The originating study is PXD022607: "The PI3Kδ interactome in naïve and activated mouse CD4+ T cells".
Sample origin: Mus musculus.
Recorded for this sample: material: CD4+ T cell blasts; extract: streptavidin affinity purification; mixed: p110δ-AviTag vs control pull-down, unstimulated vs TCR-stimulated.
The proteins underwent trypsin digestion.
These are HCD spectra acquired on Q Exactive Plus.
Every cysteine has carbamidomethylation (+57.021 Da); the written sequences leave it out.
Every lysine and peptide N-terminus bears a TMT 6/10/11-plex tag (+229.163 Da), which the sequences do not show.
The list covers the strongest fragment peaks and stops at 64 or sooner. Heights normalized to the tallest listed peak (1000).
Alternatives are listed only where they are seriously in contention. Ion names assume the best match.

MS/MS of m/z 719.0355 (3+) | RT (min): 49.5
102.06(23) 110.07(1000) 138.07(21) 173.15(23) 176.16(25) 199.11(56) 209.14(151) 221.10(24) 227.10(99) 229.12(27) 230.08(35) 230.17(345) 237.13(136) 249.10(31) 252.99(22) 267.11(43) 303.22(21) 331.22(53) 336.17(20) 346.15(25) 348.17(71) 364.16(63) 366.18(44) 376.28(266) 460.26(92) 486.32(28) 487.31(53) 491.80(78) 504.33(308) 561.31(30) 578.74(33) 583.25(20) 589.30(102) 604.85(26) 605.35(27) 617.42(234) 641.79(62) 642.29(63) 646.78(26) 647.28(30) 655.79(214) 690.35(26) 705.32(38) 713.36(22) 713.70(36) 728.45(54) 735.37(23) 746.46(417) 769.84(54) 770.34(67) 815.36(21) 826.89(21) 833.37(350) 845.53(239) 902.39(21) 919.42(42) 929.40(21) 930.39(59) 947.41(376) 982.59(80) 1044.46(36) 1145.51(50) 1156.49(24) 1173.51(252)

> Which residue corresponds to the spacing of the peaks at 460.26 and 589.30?
Observed difference: 129.04. Matching residue: glutamate (E). Residue mass: 129.04.

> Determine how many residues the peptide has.
Residues: 14.

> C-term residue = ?
Lysine, i.e. K.

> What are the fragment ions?
110.07 is imm(H), 746.46 is y4, 947.41 is b6, 833.37 is b5, 230.17 is whole tag, 504.33 is y2, 376.28 is y1, 1173.51 is b8, 845.53 is y5, 617.42 is y3, 655.79 is b9++, 209.14 is int. HV-CO, 237.13 is int. HV, 589.30 is b3, 227.10 is int. PE, 460.26 is b2, 982.59 is y6, 491.80 is y6++, 348.17 is int. EHV-H2O, 770.34 is b11++ iso1, 364.16 is int. PEH, 930.39 is b6-NH3, 199.11 is int. PE-CO, 728.45 is y4-H2O, 769.84 is b11++, 487.31 is y2-NH3, 331.22 is b1, 1145.51 is a8, 366.18 is int. EHV, 267.11 is int. EH, 919.42 is a6, 705.32 is b10++, 713.70 is prec-NH3+++ iso1, 1044.46 is b7, 230.08 is int. DN, 249.10 is int. EH-H2O, 647.28 is b9-NH3++, 561.31 is a3, 486.32 is y2-H2O, 229.12 is int. VE, 605.35 is y8++ iso1, 604.85 is y8++, 646.78 is b9-H2O++, 346.15 is int. PEH-H2O, 1156.49 is b8-NH3, 102.06 is imm(E), 713.36 is prec-NH3+++, 929.40 is b6-H2O, 815.36 is b5-H2O, 303.22 is a1

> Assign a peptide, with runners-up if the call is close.
TEEEDNPEHVEIQK
Conf.: confident, 99%
Lower-ranked matches: none

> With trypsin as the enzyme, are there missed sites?
There are none.

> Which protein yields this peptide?
U3 small nucleolar ribonucleoprotein protein MPP10 (Mphosph10, Q810V0), residues 486 to 499.

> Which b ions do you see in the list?
b1, b2, b3, b5, b6, b7, b8, b9, b10 and b11.